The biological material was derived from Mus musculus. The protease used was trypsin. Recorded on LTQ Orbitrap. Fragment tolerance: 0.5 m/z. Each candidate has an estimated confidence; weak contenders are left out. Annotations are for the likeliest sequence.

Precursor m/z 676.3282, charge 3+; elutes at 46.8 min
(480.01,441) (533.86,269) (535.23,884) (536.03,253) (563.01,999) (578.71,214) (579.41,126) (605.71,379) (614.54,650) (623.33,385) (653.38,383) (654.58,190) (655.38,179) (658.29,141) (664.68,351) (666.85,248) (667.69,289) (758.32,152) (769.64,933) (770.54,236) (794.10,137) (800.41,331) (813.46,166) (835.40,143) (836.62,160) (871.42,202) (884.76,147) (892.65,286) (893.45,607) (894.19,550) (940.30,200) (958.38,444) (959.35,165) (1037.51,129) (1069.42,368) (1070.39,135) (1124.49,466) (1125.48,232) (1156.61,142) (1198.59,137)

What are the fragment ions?
535.23 -> y9^2; 614.54 -> b11^2; 893.45 -> y15^2; 958.38 -> b8; 480.01 -> b8^2; 653.38 -> y5; 1069.42 -> y9; 800.41 -> y6; 578.71 -> y10^2; 871.42 -> b7; 654.58 -> y5 13C; 959.35 -> b8 13C; 758.32 -> b6; 1156.61 -> y10; 794.10 -> b14^2; 1070.39 -> y9 13C; 1037.51 -> b9-H2O

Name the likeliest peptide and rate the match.
IQLEHHISPGDFPDC[+57.0215]QK[+6.0201] - 99%

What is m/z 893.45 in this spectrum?
The peak at m/z 893.45 is assigned to y15^2, which represents the last 15 residues (LEHHISPGDFPDCQK), charge 2+.